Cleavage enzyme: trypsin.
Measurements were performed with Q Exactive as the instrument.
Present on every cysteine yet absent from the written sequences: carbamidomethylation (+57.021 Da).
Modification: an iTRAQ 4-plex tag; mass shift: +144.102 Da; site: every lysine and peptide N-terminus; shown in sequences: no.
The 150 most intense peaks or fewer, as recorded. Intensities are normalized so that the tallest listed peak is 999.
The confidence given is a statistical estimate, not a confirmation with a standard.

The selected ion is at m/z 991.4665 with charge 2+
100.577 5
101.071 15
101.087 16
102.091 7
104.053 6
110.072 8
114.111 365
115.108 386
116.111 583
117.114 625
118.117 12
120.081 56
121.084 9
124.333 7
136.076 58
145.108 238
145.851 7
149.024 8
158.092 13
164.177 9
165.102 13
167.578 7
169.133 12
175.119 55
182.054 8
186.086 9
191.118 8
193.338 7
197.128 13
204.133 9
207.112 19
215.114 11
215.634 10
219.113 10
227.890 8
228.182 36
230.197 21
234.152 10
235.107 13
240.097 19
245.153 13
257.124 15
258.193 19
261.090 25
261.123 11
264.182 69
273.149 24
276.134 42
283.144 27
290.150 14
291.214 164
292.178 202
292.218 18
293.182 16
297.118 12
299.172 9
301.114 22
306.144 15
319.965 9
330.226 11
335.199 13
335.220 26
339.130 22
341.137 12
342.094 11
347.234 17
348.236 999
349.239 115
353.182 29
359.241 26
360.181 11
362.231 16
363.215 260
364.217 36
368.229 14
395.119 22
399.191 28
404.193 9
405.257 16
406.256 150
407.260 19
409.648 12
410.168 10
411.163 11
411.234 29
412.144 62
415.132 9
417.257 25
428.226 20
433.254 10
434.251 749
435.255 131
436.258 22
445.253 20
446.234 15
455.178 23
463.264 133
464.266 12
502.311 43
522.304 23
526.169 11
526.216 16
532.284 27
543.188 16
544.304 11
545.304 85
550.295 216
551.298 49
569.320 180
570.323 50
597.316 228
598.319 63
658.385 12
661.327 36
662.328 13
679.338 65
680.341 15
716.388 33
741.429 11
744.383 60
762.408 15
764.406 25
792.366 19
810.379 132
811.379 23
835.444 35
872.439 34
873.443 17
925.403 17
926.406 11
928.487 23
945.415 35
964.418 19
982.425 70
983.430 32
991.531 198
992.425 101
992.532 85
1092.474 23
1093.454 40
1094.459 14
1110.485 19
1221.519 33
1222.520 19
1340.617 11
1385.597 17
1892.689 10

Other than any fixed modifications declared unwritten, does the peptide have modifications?
Reportable modification: yes; deamidation on N13.

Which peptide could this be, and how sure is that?
FAAYFQQGDMESN[+0.9840]GK
Assignment confidence: 99%

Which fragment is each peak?
101.071 Imm-Q
104.053 Imm-M
114.111 reporter
115.108 reporter
116.111 reporter
117.114 reporter
118.117 reporter M+1
120.081 Imm-F
121.084 Imm-F M+1
136.076 Imm-Y
145.108 tag ion
158.092 QG-28 internal
186.086 QG internal
207.112 AY-28 internal
235.107 AY internal
257.124 QQ internal
261.090 ME internal
264.182 a1
276.134 FQ internal
291.214 y1
292.178 b1
292.218 y1 M+1
293.182 b1 M+1
301.114 QGD internal
306.144 AAY internal
330.226 y2-18
335.220 a2
348.236 y2
349.239 y2 M+1
363.215 b2
364.217 b2 M+1
404.193 FQQ internal
406.256 a3
407.260 a3 M+1
434.251 b3
435.255 b3 M+1
436.258 b3 M+2
445.253 y3-18
446.234 y3-17
463.264 y3
464.266 y3 M+1
532.284 y4-18
550.295 y4
551.298 y4 M+1
569.320 a4
570.323 a4 M+1
597.316 b4
598.319 b4 M+1
661.327 y5-18
662.328 y5-18 M+1
679.338 y5
680.341 y5 M+1
716.388 a5
744.383 b5
792.366 y6-18
810.379 y6
811.379 y6 M+1
872.439 b6
873.443 b6 M+1
925.403 y7
926.406 y7 M+1
964.418 y8-18
982.425 y8
983.430 y8 M+1
1092.474 y9-18
1093.454 y9-17
1094.459 y9-17 M+1
1110.485 y9
1221.519 y10-17
1222.520 y10-17 M+1